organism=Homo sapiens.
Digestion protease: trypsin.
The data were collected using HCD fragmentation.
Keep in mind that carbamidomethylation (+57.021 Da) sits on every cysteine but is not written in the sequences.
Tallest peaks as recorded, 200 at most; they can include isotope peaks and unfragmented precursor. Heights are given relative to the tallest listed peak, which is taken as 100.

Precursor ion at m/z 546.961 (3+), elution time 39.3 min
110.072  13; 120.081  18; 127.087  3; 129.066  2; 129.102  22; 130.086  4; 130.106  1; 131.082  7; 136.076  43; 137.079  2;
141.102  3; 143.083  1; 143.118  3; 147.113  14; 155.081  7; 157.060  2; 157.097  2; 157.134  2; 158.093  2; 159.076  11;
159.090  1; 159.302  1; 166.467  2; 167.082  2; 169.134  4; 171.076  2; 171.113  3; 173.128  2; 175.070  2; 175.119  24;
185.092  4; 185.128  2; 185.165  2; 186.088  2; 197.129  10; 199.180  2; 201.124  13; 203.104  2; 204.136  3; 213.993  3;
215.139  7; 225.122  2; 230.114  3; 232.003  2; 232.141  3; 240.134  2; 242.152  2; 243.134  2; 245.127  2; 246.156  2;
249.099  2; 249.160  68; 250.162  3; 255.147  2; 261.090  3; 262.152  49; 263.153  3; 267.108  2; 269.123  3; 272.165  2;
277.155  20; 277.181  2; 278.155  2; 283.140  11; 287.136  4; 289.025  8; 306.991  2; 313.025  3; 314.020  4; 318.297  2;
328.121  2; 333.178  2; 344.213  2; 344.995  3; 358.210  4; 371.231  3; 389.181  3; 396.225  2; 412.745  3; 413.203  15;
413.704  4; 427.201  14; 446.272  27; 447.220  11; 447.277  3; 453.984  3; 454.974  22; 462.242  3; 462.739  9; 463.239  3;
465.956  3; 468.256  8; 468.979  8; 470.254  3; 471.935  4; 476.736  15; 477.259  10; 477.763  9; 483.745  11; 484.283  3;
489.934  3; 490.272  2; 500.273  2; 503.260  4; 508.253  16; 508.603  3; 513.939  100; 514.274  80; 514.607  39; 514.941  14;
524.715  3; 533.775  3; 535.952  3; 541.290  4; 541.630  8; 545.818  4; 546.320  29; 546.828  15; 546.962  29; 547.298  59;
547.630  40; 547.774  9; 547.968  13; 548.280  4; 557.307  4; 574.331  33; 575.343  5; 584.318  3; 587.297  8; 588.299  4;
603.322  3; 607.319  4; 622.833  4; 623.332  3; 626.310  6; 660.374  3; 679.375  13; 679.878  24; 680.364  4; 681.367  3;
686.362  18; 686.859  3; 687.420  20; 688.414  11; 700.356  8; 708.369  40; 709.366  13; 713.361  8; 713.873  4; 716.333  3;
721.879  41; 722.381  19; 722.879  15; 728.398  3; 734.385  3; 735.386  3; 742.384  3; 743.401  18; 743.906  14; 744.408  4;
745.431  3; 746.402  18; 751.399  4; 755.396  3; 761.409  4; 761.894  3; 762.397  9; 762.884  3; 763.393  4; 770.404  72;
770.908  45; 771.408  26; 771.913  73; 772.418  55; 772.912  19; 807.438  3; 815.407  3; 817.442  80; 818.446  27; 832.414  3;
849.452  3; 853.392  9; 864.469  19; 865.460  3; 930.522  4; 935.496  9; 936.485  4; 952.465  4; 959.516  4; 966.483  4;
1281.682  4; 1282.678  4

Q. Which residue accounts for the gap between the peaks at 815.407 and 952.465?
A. Spacing 137.058 -> histidine (H), residue mass 137.059.

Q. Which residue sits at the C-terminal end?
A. It is arginine (R).

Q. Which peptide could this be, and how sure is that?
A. VPAFRDEHLQGLTR
P(correct): 99%

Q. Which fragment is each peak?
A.
110.072	imm. H
120.081	imm. F
158.093	y1-NH3
169.134	a2
175.119	y1
197.129	b2
344.213	y6++
412.745	y7++
446.272	y4
447.277	y4 isotope
468.256	y8-H2O++
476.736	b8++
477.259	y8++
477.763	y8++ isotope
508.253	internal-EHLQ
513.939	y13+++
514.274	y13+++ isotope
514.607	y13+++ 2nd isotope
514.941	y13+++ 3rd isotope
541.290	parent-NH3+++
546.962	parent+++
557.307	y5-NH3
574.331	y5
587.297	internal-PAFRD
588.299	internal-PAFRD isotope
686.362	b6
687.420	y6
713.361	y12-NH3++
716.333	internal-PAFRDE
721.879	y12++
722.381	y12++ isotope
722.879	y12++ 2nd isotope
761.894	y13-NH3++
770.404	y13++
770.908	y13++ isotope
771.408	y13++ 2nd isotope
815.407	b7
936.485	y8-NH3
952.465	b8